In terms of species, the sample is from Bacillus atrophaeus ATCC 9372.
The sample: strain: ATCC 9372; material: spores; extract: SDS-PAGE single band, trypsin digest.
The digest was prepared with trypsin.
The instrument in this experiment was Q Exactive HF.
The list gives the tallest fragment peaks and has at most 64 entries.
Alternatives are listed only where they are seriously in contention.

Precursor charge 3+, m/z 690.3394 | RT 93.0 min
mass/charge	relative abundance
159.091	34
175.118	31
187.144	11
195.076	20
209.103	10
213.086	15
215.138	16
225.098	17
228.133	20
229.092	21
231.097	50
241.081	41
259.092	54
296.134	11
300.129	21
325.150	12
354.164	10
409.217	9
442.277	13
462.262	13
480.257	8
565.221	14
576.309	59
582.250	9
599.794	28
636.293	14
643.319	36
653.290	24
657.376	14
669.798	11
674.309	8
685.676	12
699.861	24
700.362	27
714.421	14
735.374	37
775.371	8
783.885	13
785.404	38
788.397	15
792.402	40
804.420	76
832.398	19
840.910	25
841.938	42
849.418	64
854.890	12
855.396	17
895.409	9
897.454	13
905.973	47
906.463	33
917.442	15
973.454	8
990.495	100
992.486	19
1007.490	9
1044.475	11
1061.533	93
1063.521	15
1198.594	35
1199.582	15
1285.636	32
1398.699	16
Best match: EEINNALSHAWIDNSSLR
ID confidence: 99%
Lower-ranked matches: nothing close
Mods: none
Molecular formula: C88H137N27O31
Calculated mass: 2067.9974 Da
Mass error: -0.5 ppm
Backbone bonds with an ion: 13 of 17
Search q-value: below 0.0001
Taxon: Bacillus atrophaeus
Order not fixed by the main ion series: I12-D13, S15-L17
Labelled peaks: 175.118 [y1], 462.262 [y4], 576.309 [y5], 804.420 [y7], 990.495 [y8], 1061.533 [y9], 1198.594 [y10], 599.794 [y10(2+)], 1285.636 [y11], 643.319 [y11(2+)], 1398.699 [y12], 699.861 [y12(2+)], 735.374 [y13(2+)], 792.402 [y14(2+)], 849.418 [y15(2+)], 905.973 [y16(2+)], 259.092 [b2], 674.309 [y6-NH3], 973.454 [y8-NH3], 783.885 [y14-NH3(2+)], 840.910 [y15-NH3(2+)], 897.454 [y16-NH3(2+)], 241.081 [b2-H2O], 354.164 [b3-H2O], 582.250 [b5-H2O], 653.290 [b6-H2O], 231.097 [a2], 209.103 [int HA], 225.098 [int SH], 228.133 [int IN], 229.092 [int NN], 296.134 [int SHA], 300.129 [int NNA], 409.217 [int ALSH], 159.091 [immonium W], 700.362 [y12(2+) 13C]